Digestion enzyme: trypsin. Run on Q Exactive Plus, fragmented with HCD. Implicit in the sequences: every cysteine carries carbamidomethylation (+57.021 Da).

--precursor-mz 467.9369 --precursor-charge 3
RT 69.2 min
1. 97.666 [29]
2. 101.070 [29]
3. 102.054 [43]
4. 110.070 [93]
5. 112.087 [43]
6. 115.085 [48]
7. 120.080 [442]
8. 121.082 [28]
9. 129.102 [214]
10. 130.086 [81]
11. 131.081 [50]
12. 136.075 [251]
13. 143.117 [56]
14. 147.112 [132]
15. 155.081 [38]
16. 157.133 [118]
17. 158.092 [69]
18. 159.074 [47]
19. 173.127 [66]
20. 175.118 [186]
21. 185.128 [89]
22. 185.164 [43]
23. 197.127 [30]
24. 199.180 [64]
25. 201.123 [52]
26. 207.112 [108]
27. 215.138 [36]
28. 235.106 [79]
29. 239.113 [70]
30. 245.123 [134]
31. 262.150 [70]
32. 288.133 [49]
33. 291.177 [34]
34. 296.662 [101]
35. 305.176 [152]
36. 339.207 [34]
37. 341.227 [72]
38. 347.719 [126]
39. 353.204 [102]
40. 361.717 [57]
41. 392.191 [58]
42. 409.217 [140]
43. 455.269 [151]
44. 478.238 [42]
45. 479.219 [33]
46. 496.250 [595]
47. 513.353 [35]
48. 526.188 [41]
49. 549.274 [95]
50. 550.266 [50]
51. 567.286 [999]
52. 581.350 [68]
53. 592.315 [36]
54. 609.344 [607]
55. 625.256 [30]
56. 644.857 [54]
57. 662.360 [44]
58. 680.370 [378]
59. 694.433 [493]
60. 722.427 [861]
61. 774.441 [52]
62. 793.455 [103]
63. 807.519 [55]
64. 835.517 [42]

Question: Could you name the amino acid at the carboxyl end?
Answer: It is arginine (R).

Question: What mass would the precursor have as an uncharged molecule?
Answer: 1400.789 Da, found by subtracting 1.00728 from the m/z and multiplying the difference by 3.

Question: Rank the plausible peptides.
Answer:
1. LARNPGLIASFSR | firm

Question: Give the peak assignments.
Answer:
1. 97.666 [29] none
2. 101.070 [29] none
3. 102.054 [43] none
4. 110.070 [93] none
5. 112.087 [43] immonium R-NH3
6. 115.085 [48] none
7. 120.080 [442] immonium F
8. 121.082 [28] immonium F isotope
9. 129.102 [214] none
10. 130.086 [81] none
11. 131.081 [50] internal AS-CO
12. 136.075 [251] none
13. 143.117 [56] none
14. 147.112 [132] none
15. 155.081 [38] internal PG
16. 157.133 [118] a2
17. 158.092 [69] y1-NH3
18. 159.074 [47] internal AS
19. 173.127 [66] none
20. 175.118 [186] y1
21. 185.128 [89] b2
22. 185.164 [43] none
23. 197.127 [30] none
24. 199.180 [64] none
25. 201.123 [52] none
26. 207.112 [108] internal SF-CO
27. 215.138 [36] none
28. 235.106 [79] internal SF
29. 239.113 [70] none
30. 245.123 [134] y2-NH3
31. 262.150 [70] y2
32. 288.133 [49] none
33. 291.177 [34] none
34. 296.662 [101] b6-NH3++
35. 305.176 [152] b6++
36. 339.207 [34] none
37. 341.227 [72] b3
38. 347.719 [126] none
39. 353.204 [102] b7-NH3++
40. 361.717 [57] b7++
41. 392.191 [58] y3-NH3
42. 409.217 [140] y3
43. 455.269 [151] b4
44. 478.238 [42] y4-H2O
45. 479.219 [33] y4-NH3
46. 496.250 [595] y4
47. 513.353 [35] none
48. 526.188 [41] none
49. 549.274 [95] y5-H2O
50. 550.266 [50] none
51. 567.286 [999] y5
52. 581.350 [68] a6
53. 592.315 [36] b6-NH3
54. 609.344 [607] b6
55. 625.256 [30] none
56. 644.857 [54] y12++
57. 662.360 [44] y6-H2O
58. 680.370 [378] y6
59. 694.433 [493] a7
60. 722.427 [861] b7
61. 774.441 [52] none
62. 793.455 [103] y7
63. 807.519 [55] a8
64. 835.517 [42] b8

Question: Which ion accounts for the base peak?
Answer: Ion y5 is the peak at m/z 567.286: the last 5 residues (ASFSR), charge 1+.

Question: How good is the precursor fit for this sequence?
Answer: 0.0 ppm, based on a calculated m/z of 467.9369.

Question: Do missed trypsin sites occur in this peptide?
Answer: The number of missed sites is 1: after R3.

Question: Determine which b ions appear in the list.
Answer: b2, b3, b4, b6, b7 and b8.